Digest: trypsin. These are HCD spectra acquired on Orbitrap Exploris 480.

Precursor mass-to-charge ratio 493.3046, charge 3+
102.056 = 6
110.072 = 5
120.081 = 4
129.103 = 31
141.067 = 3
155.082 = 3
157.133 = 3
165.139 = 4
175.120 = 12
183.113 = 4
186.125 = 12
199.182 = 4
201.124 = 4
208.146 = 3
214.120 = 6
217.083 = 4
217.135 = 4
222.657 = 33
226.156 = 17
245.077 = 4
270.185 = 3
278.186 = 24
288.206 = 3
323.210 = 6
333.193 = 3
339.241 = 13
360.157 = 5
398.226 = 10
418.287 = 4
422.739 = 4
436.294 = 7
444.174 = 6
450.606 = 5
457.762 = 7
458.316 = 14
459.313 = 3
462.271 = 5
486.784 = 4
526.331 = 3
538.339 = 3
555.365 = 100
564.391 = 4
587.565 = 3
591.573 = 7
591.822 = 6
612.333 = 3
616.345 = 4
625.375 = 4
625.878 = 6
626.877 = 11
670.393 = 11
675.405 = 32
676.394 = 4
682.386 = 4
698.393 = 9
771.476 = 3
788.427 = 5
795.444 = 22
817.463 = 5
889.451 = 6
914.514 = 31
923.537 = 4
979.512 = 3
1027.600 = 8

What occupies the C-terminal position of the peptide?
R (arginine).

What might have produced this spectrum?
KPPKLPFDPGLLR
Estimated probability: 99%

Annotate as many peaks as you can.
120.08 is immonium F, 155.08 is internal PG, 175.12 is y1, 208.15 is b2-H2O, 226.16 is b2, 278.19 is y5++, 288.21 is y2, 323.21 is b3, 339.24 is internal PKL, 360.16 is internal PFD, 436.29 is internal PPKL, 450.61 is y12+++, 457.76 is y8++, 458.32 is y4, 462.27 is b8++, 538.34 is y5-NH3, 555.37 is y5, 564.39 is b5, 626.88 is y11++, 670.39 is y6, 675.41 is y12++, 698.39 is internal PKLPFD, 817.46 is y7, 914.51 is y8, 923.54 is b8, 1027.60 is y9